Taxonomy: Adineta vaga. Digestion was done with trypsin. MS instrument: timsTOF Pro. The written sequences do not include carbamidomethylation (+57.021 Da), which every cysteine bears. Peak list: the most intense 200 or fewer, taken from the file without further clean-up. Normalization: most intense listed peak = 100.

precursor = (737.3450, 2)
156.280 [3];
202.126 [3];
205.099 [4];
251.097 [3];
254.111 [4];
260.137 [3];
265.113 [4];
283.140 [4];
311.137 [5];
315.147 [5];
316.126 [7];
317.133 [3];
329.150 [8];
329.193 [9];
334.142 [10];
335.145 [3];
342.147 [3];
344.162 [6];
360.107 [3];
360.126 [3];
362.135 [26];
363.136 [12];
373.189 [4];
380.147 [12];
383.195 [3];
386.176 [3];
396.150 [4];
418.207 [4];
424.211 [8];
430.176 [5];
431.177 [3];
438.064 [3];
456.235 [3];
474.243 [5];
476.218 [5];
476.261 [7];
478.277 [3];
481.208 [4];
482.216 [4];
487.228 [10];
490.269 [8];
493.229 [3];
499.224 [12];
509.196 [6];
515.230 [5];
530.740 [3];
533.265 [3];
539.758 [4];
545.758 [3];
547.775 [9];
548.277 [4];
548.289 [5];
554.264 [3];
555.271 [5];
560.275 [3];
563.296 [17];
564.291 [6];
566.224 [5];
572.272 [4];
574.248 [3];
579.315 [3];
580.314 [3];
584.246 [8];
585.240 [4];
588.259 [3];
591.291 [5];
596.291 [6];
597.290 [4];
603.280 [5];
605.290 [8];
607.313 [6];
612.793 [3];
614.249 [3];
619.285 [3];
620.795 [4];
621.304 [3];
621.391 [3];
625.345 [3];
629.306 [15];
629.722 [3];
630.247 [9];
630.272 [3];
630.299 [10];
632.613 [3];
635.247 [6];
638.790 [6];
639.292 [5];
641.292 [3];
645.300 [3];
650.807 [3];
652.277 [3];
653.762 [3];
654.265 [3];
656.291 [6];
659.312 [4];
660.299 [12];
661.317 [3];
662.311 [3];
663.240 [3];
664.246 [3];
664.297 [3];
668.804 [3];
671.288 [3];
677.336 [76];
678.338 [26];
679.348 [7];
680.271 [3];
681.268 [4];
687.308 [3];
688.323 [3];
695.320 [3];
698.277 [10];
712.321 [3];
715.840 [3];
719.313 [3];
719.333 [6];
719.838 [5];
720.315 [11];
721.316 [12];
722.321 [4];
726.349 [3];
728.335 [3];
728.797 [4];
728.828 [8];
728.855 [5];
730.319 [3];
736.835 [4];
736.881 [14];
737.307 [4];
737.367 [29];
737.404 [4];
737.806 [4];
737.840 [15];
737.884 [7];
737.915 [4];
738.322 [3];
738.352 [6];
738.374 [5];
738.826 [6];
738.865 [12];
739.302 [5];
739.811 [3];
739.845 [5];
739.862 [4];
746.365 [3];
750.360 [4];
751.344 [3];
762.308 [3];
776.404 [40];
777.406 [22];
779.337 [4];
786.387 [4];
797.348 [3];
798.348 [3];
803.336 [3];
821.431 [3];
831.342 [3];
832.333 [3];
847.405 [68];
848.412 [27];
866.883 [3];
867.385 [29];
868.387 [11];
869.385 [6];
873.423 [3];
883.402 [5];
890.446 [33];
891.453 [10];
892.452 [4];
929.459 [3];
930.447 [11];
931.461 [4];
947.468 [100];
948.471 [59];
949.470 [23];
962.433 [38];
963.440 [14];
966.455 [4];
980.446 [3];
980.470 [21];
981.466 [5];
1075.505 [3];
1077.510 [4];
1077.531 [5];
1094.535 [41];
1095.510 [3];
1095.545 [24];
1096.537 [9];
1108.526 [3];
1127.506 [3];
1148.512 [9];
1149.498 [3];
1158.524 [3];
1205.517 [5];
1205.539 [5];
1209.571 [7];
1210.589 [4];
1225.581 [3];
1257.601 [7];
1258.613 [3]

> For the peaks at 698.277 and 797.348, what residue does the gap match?
Gap 99.071: valine (V), residue mass 99.068.

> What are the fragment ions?
internal-FG (205.099); internal-YF (311.137); y3 (329.193); b3-H2O (362.135); b3-H2O iso1 (363.136); b3 (380.147); internal-FGNV (418.207); y9 2+ (474.243); y4 (476.261); y10 2+ (547.775); y10 2+ iso1 (548.277); y5 (563.296); b5-H2O (566.224); y11-NH3 2+ (620.795); y11 2+ (629.306); y6 (677.336); y6 iso1 (678.338); y6 iso2 (679.348); b6-H2O (680.271); b6 (698.277); precursor-H2O 2+ (728.335); precursor-NH3 2+ (728.828); y7 (776.404); y7 iso1 (777.406); b7-H2O (779.337); b7 (797.348); y8-NH3 (873.423); y8 (890.446); y8 iso1 (891.453); y8 iso2 (892.452); y9-H2O (929.459); y9-NH3 (930.447); y9 (947.468); y9 iso1 (948.471); y9 iso2 (949.470); y10-NH3 (1077.510); y10 (1094.535); y10 iso1 (1095.545); y11 (1257.601); y11 iso1 (1258.613)

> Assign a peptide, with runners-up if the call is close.
ESYFGNVNSFGPR (0.99)

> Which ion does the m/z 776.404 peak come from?
The peak at m/z 776.404 belongs to y7, i.e. the last 7 residues (VNSFGPR), charge 1+.